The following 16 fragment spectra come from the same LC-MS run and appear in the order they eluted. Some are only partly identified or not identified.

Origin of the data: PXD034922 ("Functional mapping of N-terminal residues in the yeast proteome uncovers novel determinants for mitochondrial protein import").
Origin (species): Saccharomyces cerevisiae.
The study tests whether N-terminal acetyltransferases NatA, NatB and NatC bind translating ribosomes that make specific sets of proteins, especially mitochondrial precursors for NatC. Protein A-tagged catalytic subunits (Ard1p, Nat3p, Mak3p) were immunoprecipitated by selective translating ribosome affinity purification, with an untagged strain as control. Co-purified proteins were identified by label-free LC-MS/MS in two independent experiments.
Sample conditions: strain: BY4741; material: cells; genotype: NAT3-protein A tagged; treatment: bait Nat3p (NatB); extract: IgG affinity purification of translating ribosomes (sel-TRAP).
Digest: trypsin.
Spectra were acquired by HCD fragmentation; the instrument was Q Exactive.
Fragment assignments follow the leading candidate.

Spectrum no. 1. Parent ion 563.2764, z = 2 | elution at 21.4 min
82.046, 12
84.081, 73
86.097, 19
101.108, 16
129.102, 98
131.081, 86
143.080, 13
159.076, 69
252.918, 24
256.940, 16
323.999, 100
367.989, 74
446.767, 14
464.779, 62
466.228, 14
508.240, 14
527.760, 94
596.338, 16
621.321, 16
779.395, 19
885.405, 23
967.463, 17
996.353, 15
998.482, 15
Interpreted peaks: 508.240 y4; 621.321 y5 +I; 779.395 y7 +SA; 967.463 y9 +ST; 159.076 b2 +SA; 129.102 y1-H2O; 131.081 a2; 84.081 imm K-NH3; 86.097 imm L/I; 101.108 imm K
Proposed peptide: SASTSAIMETK
Probability correct: 90%
Precursor mass error: -0.1 ppm

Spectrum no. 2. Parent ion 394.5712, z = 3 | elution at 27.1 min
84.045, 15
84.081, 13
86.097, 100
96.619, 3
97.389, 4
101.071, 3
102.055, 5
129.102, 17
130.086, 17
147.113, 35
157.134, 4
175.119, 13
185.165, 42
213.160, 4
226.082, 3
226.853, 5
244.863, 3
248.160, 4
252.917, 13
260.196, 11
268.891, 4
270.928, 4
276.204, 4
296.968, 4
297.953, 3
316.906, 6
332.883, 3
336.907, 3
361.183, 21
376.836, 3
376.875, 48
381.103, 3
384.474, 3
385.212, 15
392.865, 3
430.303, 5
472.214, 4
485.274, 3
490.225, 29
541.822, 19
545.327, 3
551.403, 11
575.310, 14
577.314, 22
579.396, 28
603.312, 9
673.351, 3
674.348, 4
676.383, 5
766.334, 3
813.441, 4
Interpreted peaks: 175.119 y1 +R; 361.183 y3 +GE; 490.225 y4 +E; 603.312 y5 +I; 813.441 y7 +PI; 485.274 y8 2+ +R; 541.822 y9 2+ +L; 213.160 b2 +VL; 579.396 b5 +RPI; 472.214 y4-H2O; 185.165 a2; 551.403 a5; 84.045 imm E-H2O; 86.097 imm L/I; 102.055 imm E
Proposed peptide: VLRPIIEGER
Probability correct: 99%
Precursor mass error: -0.9 ppm

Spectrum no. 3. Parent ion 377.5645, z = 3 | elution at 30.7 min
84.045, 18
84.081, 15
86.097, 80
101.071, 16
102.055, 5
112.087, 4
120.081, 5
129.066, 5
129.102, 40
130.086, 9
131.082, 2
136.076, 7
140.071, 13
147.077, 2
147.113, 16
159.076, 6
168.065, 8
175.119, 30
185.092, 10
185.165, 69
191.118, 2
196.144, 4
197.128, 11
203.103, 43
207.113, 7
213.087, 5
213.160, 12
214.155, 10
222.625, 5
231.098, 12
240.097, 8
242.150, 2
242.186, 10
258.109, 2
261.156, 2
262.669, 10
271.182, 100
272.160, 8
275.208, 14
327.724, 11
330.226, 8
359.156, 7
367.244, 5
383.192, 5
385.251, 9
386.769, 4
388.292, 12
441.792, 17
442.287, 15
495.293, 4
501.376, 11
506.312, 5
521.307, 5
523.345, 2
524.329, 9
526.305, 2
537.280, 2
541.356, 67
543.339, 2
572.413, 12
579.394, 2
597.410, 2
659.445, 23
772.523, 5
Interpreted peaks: 147.113 y1 +K; 275.208 y2 +K; 388.292 y3 +L; 501.376 y4 +L; 572.413 y5 +A; 659.445 y6 +S; 330.226 y6 2+; 772.523 y7 +I; 386.769 y7 2+; 231.098 b2 +TE; 359.156 b3 +Q; 129.102 y1-H2O; 130.086 y1-NH3; 441.792 y8-H2O 2+; 442.287 y8-NH3 2+; 506.312 y9-H2O 2+; 213.087 b2-H2O; 203.103 a2; 272.160 int(ISA); 84.045 imm E-H2O; 84.081 imm K-NH3; 86.097 imm L/I; 101.071 imm Q; 102.055 imm E
Proposed peptide: TEQISALLKK
Probability correct: 99%
Precursor mass error: +0.9 ppm

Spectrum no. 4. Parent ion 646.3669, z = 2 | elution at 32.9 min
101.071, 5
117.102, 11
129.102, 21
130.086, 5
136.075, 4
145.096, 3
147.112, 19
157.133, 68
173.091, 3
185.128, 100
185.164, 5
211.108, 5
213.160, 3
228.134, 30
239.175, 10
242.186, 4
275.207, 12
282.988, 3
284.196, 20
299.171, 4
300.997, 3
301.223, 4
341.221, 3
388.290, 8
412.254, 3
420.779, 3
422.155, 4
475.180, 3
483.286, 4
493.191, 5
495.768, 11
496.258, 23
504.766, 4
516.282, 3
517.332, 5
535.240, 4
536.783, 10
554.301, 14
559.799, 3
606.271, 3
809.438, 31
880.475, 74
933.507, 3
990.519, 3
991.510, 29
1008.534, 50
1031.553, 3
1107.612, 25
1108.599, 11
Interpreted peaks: 147.112 y1 +K; 275.207 y2 +K; 388.290 y3 +L; 517.332 y4 +E; 809.438 y6 +YE; 880.475 y7 +A; 1008.534 y8 +Q; 504.766 y8 2+; 554.301 y9 2+ +V; 185.128 b2 +AL; 284.196 b3 +V; 412.254 b4 +Q; 483.286 b5 +A; 129.102 y1-H2O; 130.086 y1-NH3; 990.519 y8-H2O; 991.510 y8-NH3; 495.768 y8-H2O 2+; 496.258 y8-NH3 2+; 157.133 a2; 185.164 int(LV-CO); 213.160 int(LV); 228.134 int(VQ); 242.186 int(LK); 299.171 int(VQA); 422.155 int(YEE); 493.191 int(AYEE); 535.240 int(YEEL); 101.071 imm Q; 136.075 imm Y
Proposed peptide: ALVQAYEELKK
Probability correct: 99%
Precursor mass error: +0.7 ppm

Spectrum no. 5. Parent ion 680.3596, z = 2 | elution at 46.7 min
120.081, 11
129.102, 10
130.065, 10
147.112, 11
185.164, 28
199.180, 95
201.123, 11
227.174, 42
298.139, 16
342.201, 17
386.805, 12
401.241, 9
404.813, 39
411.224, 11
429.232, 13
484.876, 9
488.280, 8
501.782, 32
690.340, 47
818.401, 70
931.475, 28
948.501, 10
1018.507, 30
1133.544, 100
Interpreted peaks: 488.280 y4; 690.340 y6 +SD; 818.401 y7 +Q; 931.475 y8 +L; 1018.507 y9 +S; 1133.544 y10 +D; 227.174 b2 +LL; 342.201 b3 +D; 429.232 b4 +S; 411.224 b4-H2O; 199.180 a2; 201.123 int(SL)
Proposed peptide: LLDSLQSDEIAR
Probability correct: 99%
Precursor mass error: +0.4 ppm

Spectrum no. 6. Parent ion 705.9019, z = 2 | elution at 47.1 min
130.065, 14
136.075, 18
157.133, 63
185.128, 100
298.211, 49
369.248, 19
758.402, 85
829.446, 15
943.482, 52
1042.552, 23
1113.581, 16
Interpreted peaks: 758.402 y7; 829.446 y8 +A; 943.482 y9 +N; 1042.552 y10 +V; 1113.581 y11 +A; 185.128 b2 +AI; 298.211 b3 +L; 369.248 b4 +A; 157.133 a2
Proposed peptide: AILAVNAPQISADK
Probability correct: 90%
Precursor mass error: +1.0 ppm

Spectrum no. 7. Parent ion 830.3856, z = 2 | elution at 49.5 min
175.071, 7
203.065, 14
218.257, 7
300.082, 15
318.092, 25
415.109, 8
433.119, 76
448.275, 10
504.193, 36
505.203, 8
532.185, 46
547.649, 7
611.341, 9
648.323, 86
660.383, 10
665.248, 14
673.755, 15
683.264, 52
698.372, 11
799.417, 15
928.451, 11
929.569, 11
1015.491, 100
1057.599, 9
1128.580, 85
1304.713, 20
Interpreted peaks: 448.275 y4; 611.341 y5 +Y; 698.372 y6 +S; 799.417 y7 +T; 928.451 y8 +E; 1015.491 y9 +S; 1128.580 y10 +I; 203.065 b2 +DS; 318.092 b3 +D; 433.119 b4 +D; 532.185 b5 +V; 300.082 b3-H2O; 415.109 b4-H2O; 175.071 a2; 504.193 a5
Proposed peptide: DSDDVISETSYSTLK
Probability correct: 99%
Precursor mass error: +2.6 ppm

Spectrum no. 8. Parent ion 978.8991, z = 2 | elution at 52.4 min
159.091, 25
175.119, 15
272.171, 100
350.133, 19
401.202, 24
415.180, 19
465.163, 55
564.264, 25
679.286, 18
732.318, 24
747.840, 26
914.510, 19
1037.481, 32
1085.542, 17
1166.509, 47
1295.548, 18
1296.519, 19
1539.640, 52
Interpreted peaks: 175.119 y1 +R; 272.171 y2 +P; 1037.481 y8; 1166.509 y9 +E; 1295.548 y10 +E; 1539.640 y12 +DE; 159.091 imm W
Proposed peptide: GSSWDEEEQDYEMVPR
Probability correct: 90%
Precursor mass error: -0.4 ppm

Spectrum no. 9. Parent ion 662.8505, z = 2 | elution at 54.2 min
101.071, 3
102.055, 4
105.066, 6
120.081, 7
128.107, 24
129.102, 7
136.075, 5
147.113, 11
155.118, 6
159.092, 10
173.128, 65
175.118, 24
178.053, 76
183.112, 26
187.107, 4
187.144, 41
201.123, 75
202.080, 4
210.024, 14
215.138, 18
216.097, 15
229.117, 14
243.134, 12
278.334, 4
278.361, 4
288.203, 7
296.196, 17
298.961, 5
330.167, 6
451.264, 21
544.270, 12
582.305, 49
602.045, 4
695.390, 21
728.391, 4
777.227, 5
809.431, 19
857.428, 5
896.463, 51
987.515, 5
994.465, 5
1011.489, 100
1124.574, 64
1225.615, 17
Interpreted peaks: 175.118 y1 +R; 288.203 y2 +I; 451.264 y3 +Y; 582.305 y4 +M; 695.390 y5 +I; 809.431 y6 +N; 896.463 y7 +S; 1011.489 y8 +D; 1124.574 y9 +I; 1225.615 y10 +T; 201.123 b2 +VT; 994.465 y8-NH3; 183.112 b2-H2O; 296.196 b3-H2O; 173.128 a2; 187.144 int(TI-CO); 202.080 int(SN); 215.138 int(TI); 229.117 int(ID); 330.167 int(TID); 136.075 imm Y
Proposed peptide: VTIDSNIMYIR
Probability correct: 99%
Precursor mass error: +0.6 ppm

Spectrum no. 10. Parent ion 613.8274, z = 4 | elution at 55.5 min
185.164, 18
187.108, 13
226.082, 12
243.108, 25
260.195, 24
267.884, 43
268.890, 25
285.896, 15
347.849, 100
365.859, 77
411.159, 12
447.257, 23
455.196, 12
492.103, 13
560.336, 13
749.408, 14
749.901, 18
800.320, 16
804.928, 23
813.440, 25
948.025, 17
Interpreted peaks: 260.195 y2 +LK; 749.408 y13 2+; 813.440 y14 2+ +Q; 948.025 y17 2+ +GLV; 187.108 b2 +VS; 804.928 y14-NH3 2+
Proposed peptide: VSENQGLVQTYDHHLSSILALK
Probability correct: 60%

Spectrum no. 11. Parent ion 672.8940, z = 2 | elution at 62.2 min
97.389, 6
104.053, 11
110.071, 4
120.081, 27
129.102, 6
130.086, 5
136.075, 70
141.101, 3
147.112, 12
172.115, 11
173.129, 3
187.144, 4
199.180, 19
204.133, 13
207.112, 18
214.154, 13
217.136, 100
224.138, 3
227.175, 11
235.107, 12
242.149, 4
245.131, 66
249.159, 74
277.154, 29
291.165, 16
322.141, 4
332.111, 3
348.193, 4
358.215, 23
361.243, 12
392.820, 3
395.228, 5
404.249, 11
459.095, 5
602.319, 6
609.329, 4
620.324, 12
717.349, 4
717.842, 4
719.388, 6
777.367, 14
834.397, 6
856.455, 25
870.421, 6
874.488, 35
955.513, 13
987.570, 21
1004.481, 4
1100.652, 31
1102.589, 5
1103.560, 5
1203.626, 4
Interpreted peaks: 147.112 y1 +K; 361.243 y3 +TI; 874.488 y8; 987.570 y9 +L; 1100.652 y10 +L; 245.131 b2 +MI; 358.215 b3 +L; 129.102 y1-H2O; 130.086 y1-NH3; 217.136 a2; 104.053 imm M
Proposed peptide: MILLSDPTITIK
Probability correct: 90%
Precursor mass error: +0.0 ppm

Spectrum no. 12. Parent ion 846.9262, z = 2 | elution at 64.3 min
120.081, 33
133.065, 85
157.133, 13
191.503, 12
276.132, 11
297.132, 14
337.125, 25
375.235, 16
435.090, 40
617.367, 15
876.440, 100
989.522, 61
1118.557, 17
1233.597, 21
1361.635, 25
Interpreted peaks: 375.235 y3 +SIR; 617.367 y5 +EI; 876.440 y8 +GSD; 989.522 y9 +L; 1118.557 y10 +E; 1233.597 y11 +D; 1361.635 y13 +GA; 157.133 a2; 276.132 int(FGA); 120.081 imm F
Proposed peptide: ALFGADELGSDEISIR
Probability correct: 90%
Precursor mass error: +0.7 ppm

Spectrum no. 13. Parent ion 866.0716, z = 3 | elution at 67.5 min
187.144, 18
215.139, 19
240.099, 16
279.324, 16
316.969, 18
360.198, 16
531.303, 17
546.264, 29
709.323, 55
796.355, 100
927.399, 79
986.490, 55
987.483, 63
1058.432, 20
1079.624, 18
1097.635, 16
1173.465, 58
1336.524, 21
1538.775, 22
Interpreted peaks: 360.198 y3 +NAR; 546.264 y5 +AD; 709.323 y6 +Y; 796.355 y7 +S; 927.399 y8 +M; 1058.432 y9 +M; 1173.465 y10 +D; 1336.524 y11 +Y; 215.139 b2 +TL; 1538.775 b13; 187.144 a2
Proposed peptide: TLLKPNDLTTYYDMMSYADNAR
Probability correct: 90%
Precursor mass error: -2.1 ppm

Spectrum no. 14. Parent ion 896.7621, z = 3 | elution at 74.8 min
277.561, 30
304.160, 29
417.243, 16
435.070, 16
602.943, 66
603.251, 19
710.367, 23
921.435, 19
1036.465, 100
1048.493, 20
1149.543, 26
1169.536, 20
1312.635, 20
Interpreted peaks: 304.160 y2 +ER; 417.243 y3 +I; 921.435 y7; 1036.465 y8 +D; 1149.543 y9 +I; 710.367 b6-H2O
Proposed peptide: EVKEEIGFDLTDYIDDNQFIER
Probability correct: 90%
Precursor mass error: +1.6 ppm

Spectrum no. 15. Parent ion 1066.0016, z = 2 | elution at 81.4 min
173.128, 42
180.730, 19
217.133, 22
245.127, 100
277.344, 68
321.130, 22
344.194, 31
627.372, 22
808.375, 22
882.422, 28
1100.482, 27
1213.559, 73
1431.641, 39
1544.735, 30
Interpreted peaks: 882.422 y8; 1100.482 y10 +SM; 1213.559 y11 +I; 1431.641 y13 +SM; 1544.735 y14 +L
Proposed peptide: ATEADVLSMISMSSEFDGIK
Probability correct: 90%
Precursor mass error: +1.2 ppm

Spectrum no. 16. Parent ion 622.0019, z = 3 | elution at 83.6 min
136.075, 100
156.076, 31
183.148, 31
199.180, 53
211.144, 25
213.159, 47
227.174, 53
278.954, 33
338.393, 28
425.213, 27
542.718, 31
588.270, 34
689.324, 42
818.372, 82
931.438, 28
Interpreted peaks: 425.213 y3 +YSR; 588.270 y4 +Y; 689.324 y5 +T; 818.372 y6 +E; 931.438 y7 +L; 227.174 b2 +IL; 199.180 a2; 183.148 int(LP-CO); 211.144 int(LP); 136.075 imm Y
Proposed peptide: ILLPLYGYLETYYSR
Probability correct: 90%
Precursor mass error: +1.1 ppm